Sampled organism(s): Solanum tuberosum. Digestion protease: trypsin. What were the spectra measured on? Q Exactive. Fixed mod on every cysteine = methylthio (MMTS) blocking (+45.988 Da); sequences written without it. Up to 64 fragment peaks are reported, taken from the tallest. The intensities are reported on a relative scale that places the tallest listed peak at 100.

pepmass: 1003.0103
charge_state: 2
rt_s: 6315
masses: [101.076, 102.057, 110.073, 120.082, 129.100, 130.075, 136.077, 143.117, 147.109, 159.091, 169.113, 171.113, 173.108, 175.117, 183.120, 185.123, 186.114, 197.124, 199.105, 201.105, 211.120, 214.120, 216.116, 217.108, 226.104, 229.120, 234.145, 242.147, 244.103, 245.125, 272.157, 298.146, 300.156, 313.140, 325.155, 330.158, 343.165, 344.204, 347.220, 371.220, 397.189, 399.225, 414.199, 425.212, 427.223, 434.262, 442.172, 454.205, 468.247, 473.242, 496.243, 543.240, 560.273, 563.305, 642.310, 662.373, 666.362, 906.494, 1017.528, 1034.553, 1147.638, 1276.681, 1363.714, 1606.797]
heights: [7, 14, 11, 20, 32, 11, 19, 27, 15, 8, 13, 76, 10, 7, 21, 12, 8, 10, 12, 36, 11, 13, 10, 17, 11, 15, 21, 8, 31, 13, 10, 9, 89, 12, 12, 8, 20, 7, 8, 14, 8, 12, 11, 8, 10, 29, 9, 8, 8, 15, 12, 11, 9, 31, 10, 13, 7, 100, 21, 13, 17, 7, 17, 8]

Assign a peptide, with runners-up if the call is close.
1. VAEVNESELQPFVESLSK - 99%

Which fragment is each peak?
immonium E: 102.057
immonium F: 120.082
a2: 143.117
b2: 171.113
int. VN: 214.120
int. EV: 229.120
y2: 234.145
a3: 272.157
b3: 300.156
b4: 399.225
int. AEVN: 414.199
y4: 434.262
int. ELQP: 468.247
int. PFVE: 473.242
b5-NH3: 496.243
int. PFVES: 560.273
y5: 563.305
b6: 642.310
y6: 662.373
y8: 906.494
y9-NH3: 1017.528
y9: 1034.553
y10: 1147.638
y11: 1276.681
y12: 1363.714
y14: 1606.797

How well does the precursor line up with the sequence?
The m/z should be 1003.0099 in theory, so the error is +0.4 ppm.